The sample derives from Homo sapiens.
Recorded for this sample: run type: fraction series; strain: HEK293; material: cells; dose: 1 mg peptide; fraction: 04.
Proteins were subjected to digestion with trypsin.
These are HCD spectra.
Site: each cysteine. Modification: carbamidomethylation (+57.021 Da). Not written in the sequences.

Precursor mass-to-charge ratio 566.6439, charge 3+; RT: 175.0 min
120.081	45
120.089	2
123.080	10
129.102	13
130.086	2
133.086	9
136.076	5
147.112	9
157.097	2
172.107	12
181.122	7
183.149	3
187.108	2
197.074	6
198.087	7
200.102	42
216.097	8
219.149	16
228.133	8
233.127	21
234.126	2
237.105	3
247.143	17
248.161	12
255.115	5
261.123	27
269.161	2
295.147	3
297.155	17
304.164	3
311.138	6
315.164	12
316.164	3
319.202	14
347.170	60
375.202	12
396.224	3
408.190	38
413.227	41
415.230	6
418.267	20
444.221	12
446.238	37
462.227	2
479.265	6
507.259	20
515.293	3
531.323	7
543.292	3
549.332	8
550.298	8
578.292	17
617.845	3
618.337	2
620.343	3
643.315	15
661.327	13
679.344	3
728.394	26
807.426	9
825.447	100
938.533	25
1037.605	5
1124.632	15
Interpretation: (carb)-GVFVQSVLPYFVATK
Confidence in the match: very high, 99%
Mods: carbamylation on the N-terminus | Elemental formula: C82H124N18O21 | Share of listed intensity explained: 83% | Protein: Very-long-chain 3-oxoacyl-CoA reductase (HSD17B12, Q53GQ0) | Neutral mass: 1696.910 Da
Fragment matches: y1 = 147.112, y2 = 248.161, y4 = 418.267, y6 = 728.394, y7 = 825.447, y7++ = 413.227, y8 = 938.533, y9 = 1037.605, y10 = 1124.632, b2 = 200.102, b3 = 347.170, b4 = 446.238, b6 = 661.327, y1-H2O = 129.102, y1-NH3 = 130.086, y11-H2O++ = 617.845, y11-NH3++ = 618.337, b6-H2O = 643.315, a2 = 172.107, int SV = 187.108, int QS-H2O = 198.087, int QS = 216.097, int VF-CO = 219.149, int VQ = 228.133, int PY-CO = 233.127, int VF = 247.143, int PY = 261.123, int VQS-H2O = 297.155, int YF = 311.138, int VQS = 315.164, int FVQ = 375.202, int PYF = 408.190, int PYFV = 507.259, int PYFVA = 578.292, int PYFVAT = 679.344, Imm-F = 120.081, Imm-Y = 136.076